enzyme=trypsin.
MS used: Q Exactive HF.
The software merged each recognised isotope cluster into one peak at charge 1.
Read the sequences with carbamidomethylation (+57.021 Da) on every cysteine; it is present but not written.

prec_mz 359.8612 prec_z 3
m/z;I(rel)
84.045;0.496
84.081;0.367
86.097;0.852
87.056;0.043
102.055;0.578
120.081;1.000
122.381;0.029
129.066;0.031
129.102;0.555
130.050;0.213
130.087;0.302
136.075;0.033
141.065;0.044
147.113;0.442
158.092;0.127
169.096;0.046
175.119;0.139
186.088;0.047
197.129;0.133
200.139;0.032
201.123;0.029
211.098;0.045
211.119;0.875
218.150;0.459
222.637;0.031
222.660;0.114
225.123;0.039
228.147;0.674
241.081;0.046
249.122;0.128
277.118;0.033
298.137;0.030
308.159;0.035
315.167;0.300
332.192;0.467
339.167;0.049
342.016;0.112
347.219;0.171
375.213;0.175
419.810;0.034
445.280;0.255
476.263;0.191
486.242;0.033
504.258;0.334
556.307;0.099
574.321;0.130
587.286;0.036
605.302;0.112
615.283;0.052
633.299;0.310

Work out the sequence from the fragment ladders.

The uncharged mass of the precursor at m/z 359.8612 (3+) is 1076.562 Da.

The y-ion series, read from the C-terminus, with a start of 19.018 (water plus a proton):
y1 147.113: +128.095 = K
y2 218.150: +71.037 = A
y3 332.192: +114.042 = N
y4 445.280: +113.088 = L/I
y5 574.321: +129.041 = E
Subtract the last y ion from the whole peptide (MH+): 503.25 = a gap, not read here

We read the b series from the N-terminus, starting from a proton (1.007):
b2 228.147: +227.140 = a gap that fits A + R, or L/I + N, or Q + V (order open)
b3 375.213: +147.066 = F
b4 504.258: +129.045 = E
b5 633.299: +129.041 = E

Partial sequence: [227.140 Da]FEELNAK. Read L as L or I.

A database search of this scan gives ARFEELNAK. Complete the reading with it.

227.140 = AR (calculated 227.138)
Total: 1076.561 Da calculated, 1076.562 Da from the precursor.

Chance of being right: 0.99
Marked peaks:
84.045 imm(E-H2O)
84.081 imm(K-NH3)
86.097 imm(L/I)
87.056 imm(N)
102.055 imm(E)
120.081 imm(F)
129.102 y1-H2O
130.087 y1-NH3
147.113 y1
158.092 int(NA-CO)
186.088 int(NA)
200.139 y2-H2O
201.123 y2-NH3
211.119 b2-NH3
218.150 y2
228.147 b2
249.122 int(FE-CO)
277.118 int(FE)
315.167 y3-NH3
332.192 y3
347.219 a3
375.213 b3
445.280 y4
476.263 a4
486.242 b4-H2O
504.258 b4
556.307 y5-H2O
574.321 y5
605.302 a5
615.283 b5-H2O
633.299 b5